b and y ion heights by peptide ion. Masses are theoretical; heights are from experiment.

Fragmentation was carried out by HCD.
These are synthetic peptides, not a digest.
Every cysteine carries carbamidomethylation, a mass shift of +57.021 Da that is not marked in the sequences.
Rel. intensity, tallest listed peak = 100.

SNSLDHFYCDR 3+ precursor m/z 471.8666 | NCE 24
```
175.119=5 y1
202.082=25 b2
225.592=1 y3^2+
289.114=3 b3
290.146=2 y2
307.124=1 y4^2+
327.646=1 b6^2+
380.658=2 y5^2+
449.187=15 y6^2+
450.177=11 y3
482.712=1 b8^2+
506.701=47 y7^2+
517.225=1 b5
563.243=18 y8^2+
606.759=100 y9^2+
613.240=11 y4
620.240=1 b10^2+
654.284=1 b6
663.780=13 y10^2+
760.308=8 y5
801.353=1 b7
897.367=1 y6
1012.394=1 y7
```

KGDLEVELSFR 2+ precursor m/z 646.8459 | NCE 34
```
175.119=59 y1
186.124=27 b2
301.151=73 b3
322.187=15 y2
409.219=34 y3
414.235=22 b4
486.256=2 b9^2+
522.303=59 y4
543.277=21 b5
642.346=13 b6
651.346=73 y5
750.414=95 y6
771.388=9 b7
879.457=77 y7
884.472=4 b8
971.504=3 b9
992.541=55 y8
1107.568=34 y9
1118.573=2 b10
1164.589=100 y10
```

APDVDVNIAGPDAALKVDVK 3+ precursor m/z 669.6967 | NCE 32
```
147.113=34 y1
169.097=18 b2
246.181=100 y2
284.124=44 b3
361.208=11 y3
383.193=14 b4
386.750=1 y7^2+
422.269=6 y8^2+
460.277=11 y4
498.219=20 b5
528.308=33 y10^2+
556.819=41 y11^2+
588.372=20 y5
592.338=33 y12^2+
597.288=14 b6
648.880=8 y13^2+
701.456=22 y6
705.901=12 y14^2+
711.331=42 b7
755.435=7 y15^2+
772.493=21 y7
812.949=14 y16^2+
824.415=22 b8
843.530=19 y8
862.483=7 y17^2+
881.455=8 b18^2+
895.452=7 b9
919.997=11 y18^2+
952.473=7 b10
958.557=14 y9
968.523=2 y19^2+
1055.609=26 y10
1112.631=49 y11
1164.553=2 b12
1183.668=34 y12
1296.752=3 y13
1410.795=2 y14
```

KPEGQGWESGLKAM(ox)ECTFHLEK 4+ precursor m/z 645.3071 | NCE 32
```
147.113=32 y1
226.155=21 b2
276.155=22 y2
337.187=16 y5^2+
355.198=10 b3
389.239=27 y3
392.193=17 b7^2+
456.714=12 b8^2+
526.298=23 y4
527.258=9 y13^3+
540.278=24 b5
556.269=20 y14^3+
597.299=100 b6
641.284=10 y10^2+
684.849=6 b13^2+
705.331=17 y11^2+
758.367=13 b14^2+
761.873=16 y12^2+
774.414=17 y6
783.378=75 b7
790.384=71 y13^2+
817.375=10 y21^3+
833.900=86 y14^2+
898.421=57 y15^2+
912.421=28 b8
934.445=20 y7
1056.474=8 b10
1063.488=12 y8
1210.523=10 y9
1281.560=14 y10
```

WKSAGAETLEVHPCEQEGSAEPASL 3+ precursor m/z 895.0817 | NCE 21
```
110.071=1 imm H
132.102=1 y1
219.134=11 y2
290.171=1 y3
315.182=1 b2
387.224=60 y4
472.745=1 b9^2+
473.251=1 b4
516.266=3 y5
587.304=1 y6
655.330=1 b12^2+
730.352=1 b7
731.357=1 y8
831.400=1 b8
848.393=1 b15^2+
860.400=1 y9
912.423=3 b16^2+
944.484=1 b9
976.944=4 b17^2+
977.447=3 y18^2+
1005.455=2 b18^2+
1048.971=5 b19^2+
1073.526=1 b10
1084.489=10 b20^2+
1141.516=2 y22^2+
1149.011=100 b21^2+
1172.595=1 b11
1233.056=10 b23^2+
1276.572=1 b24^2+
1309.654=2 b12
```

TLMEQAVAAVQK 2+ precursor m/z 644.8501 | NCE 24
```
147.113=11 y1
215.139=81 b2
275.171=17 y2
346.180=19 b3
374.240=16 y3
407.743=6 y8^2+
445.277=27 y4
472.264=3 y9^2+
475.222=20 b4
516.314=47 y5
537.784=62 y10^2+
594.326=6 y11^2+
603.281=10 b5
615.382=47 y6
674.318=16 b6
686.420=59 y7
773.386=11 b7
814.478=57 y8
844.423=8 b8
915.460=8 b9
943.521=75 y9
1014.529=6 b10
1074.561=100 y10
1142.587=2 b11
```

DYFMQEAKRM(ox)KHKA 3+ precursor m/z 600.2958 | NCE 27
```
218.150=8 y2
279.098=26 b2
355.209=4 y3
426.166=8 b3
493.290=2 y8^2+
557.811=6 y9^2+
585.274=3 b9^2+
621.840=20 y10^2+
687.361=52 y11^2+
722.839=3 b11^2+
760.895=100 y12^2+
855.416=3 b13^2+
```

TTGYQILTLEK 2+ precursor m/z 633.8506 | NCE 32
```
147.113=26 y1
203.103=94 b2
260.124=20 b3
276.155=30 y2
302.189=1 y5^2+
389.239=34 y3
422.761=2 y7^2+
423.187=8 b4
490.287=70 y4
504.292=6 y8^2+
532.803=1 y9^2+
551.246=5 b5
583.327=4 y10^2+
603.371=67 y5
664.330=4 b6
716.455=62 y6
777.414=2 b7
844.514=50 y7
878.462=1 b8
1007.577=21 y8
1064.599=100 y9
1165.646=7 y10
```

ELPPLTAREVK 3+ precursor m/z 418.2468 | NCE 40
```
147.113=34 y1
243.134=8 b2
246.181=16 y2
352.208=6 y6^2+
375.224=2 y3
408.751=12 y7^2+
457.277=68 y8^2+
505.803=22 y9^2+
531.325=4 y4
602.362=15 y5
703.410=100 y6
722.408=2 b7
816.494=59 y7
913.547=56 y8
```

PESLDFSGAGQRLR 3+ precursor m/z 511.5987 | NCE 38
```
175.119=41 y1
227.103=31 b2
288.203=11 y2
314.135=12 b3
350.714=2 y6^2+
379.225=3 y7^2+
422.741=11 y8^2+
496.275=100 y9^2+
553.789=25 y10^2+
610.331=17 y11^2+
629.384=2 y5
653.847=82 y12^2+
718.368=56 y13^2+
757.443=4 y7
844.475=8 y8
991.543=2 y9
1106.570=2 y10
```

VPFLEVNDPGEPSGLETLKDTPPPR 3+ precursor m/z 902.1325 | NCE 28
```
175.119=1 y1
197.128=10 b2
344.197=11 b3
369.224=3 y3
405.727=3 y7^2+
457.281=9 b4
462.269=1 y8^2+
466.277=14 y4
512.793=3 y9^2+
567.325=15 y5
577.314=2 y10^2+
586.324=21 b5
633.856=1 y11^2+
662.367=2 y12^2+
682.352=12 y6
685.392=10 b6
754.409=37 y14^2+
799.435=6 b7
810.447=10 y7
818.931=3 y15^2+
847.441=4 y16^2+
895.968=100 y17^2+
914.462=25 b8
923.531=4 y8
953.481=12 y18^2+
1010.503=25 y19^2+
1011.515=12 b9
1024.579=5 y9
1060.037=17 y20^2+
1068.536=2 b10
1069.536=3 b20^2+
1120.060=2 b21^2+
1124.558=12 y21^2+
1153.621=4 y10
1181.100=6 y22^2+
1197.579=12 b11
1254.635=7 y23^2+
1266.705=1 y11
1323.727=2 y12
1410.759=1 y13
1438.685=2 b14
1507.812=9 y14
```

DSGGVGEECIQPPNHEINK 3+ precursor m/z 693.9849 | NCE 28
```
147.113=5 y1
203.066=11 b2
260.088=4 b3
261.156=9 y2
317.109=57 b4
374.240=4 y3
416.178=20 b5
473.199=5 b6
474.749=32 y8^2+
503.282=4 y4
640.341=3 y5
675.335=20 y11^2+
739.856=20 y12^2+
789.336=7 b15^2+
804.378=10 y13^2+
832.888=97 y14^2+
851.437=9 y7
882.423=11 y15^2+
910.933=15 y16^2+
939.444=20 y17^2+
948.490=100 y8
1076.548=10 y9
1189.632=4 y10
```